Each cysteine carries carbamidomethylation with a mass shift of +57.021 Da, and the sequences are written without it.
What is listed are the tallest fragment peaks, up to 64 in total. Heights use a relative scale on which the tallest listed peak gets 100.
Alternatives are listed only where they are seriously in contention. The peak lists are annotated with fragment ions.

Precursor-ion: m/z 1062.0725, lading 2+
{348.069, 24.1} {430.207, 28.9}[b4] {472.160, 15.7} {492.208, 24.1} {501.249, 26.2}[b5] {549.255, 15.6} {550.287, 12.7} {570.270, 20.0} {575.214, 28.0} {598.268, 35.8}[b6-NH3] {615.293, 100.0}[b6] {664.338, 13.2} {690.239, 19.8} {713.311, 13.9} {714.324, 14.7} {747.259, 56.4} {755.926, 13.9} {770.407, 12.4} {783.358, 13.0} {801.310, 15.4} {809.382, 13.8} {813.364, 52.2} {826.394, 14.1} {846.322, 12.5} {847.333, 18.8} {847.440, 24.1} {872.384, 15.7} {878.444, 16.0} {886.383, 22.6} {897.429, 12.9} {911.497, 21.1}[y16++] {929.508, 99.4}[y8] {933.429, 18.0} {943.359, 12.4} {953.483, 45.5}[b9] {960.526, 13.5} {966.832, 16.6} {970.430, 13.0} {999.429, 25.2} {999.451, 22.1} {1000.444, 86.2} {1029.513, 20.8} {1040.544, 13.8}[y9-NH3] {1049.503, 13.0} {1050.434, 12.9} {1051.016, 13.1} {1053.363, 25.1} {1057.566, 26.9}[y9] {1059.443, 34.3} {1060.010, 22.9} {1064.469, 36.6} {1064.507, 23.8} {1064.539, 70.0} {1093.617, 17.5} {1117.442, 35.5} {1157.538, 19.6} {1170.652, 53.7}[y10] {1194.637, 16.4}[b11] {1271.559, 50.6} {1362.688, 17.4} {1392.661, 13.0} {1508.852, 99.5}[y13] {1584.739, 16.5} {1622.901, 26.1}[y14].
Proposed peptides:
#1 AMVQANPQILQPMLQE(me)LGK (35%)
Neutral mass: 2122.130 Da

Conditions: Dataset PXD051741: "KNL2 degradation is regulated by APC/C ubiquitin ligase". The sample was taken from Arabidopsis thaliana. Recorded for this sample: extract: IgG bead affinity purification, in-gel tryptic digest. Digest: trypsin. Measurements were performed with maXis as the instrument.